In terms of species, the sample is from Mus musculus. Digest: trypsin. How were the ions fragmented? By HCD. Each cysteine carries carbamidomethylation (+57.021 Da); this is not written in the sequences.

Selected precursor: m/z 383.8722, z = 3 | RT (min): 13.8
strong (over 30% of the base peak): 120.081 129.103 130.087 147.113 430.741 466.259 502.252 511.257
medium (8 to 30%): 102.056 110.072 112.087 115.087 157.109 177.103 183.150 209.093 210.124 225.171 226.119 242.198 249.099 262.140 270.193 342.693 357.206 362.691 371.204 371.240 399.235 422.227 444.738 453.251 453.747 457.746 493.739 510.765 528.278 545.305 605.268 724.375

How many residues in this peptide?
Residues: 9.

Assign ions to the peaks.
147.113 y1 +K | 262.140 y2 +D | 270.193 b2 +RL | 399.235 b3 +E | 528.278 b4 +E | 342.693 b5++ +R | 371.204 b6++ +G | 444.738 b7++ +F | 502.252 b8++ +D | 129.103 y1-H2O | 130.087 y1-NH3 | 724.375 b6-NH3 | 362.691 b6-NH3++ | 493.739 b8-NH3++ | 242.198 a2 | 371.240 a3 | 102.056 imm(E) | 112.087 imm(R-NH3) | 120.081 imm(F)

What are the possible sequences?
RLEERGFDK (0.99)

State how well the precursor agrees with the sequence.
Theory gives m/z 383.8719; the error is then +0.8 ppm.

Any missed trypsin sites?
2 altogether: after R1 and R5.